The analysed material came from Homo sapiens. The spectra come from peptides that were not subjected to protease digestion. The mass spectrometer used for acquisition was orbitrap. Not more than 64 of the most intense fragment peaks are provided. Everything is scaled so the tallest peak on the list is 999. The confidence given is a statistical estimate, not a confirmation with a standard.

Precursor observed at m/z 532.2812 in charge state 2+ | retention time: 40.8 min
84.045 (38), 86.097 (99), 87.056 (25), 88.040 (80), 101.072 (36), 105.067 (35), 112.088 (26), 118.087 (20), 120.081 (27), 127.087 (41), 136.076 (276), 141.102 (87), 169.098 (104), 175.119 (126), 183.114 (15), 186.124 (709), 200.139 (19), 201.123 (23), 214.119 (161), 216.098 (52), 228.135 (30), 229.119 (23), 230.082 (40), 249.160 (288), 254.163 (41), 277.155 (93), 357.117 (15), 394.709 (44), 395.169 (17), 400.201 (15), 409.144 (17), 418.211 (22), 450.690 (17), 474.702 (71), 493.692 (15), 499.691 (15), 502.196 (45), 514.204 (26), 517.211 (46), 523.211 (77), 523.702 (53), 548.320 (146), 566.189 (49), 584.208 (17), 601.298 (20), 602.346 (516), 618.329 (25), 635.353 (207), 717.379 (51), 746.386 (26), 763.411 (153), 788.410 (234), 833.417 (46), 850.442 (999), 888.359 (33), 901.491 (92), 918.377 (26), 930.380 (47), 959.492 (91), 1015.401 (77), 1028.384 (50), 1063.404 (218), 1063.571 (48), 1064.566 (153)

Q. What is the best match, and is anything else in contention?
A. NVSQSPYLR [99%]

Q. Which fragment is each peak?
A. 84.05 [imm(Q-NH3)], 86.10 [imm(L/I)], 87.06 [a1], 101.07 [imm(Q)], 112.09 [imm(R-NH3)], 136.08 [imm(Y)], 175.12 [y1], 186.12 [a2], 214.12 [b2], 216.10 [internal SQ], 249.16 [internal YL-CO], 277.16 [internal YL], 548.32 [y4], 618.33 [y5-NH3], 635.35 [y5], 746.39 [y6-NH3], 763.41 [y6], 833.42 [y7-NH3], 850.44 [y7]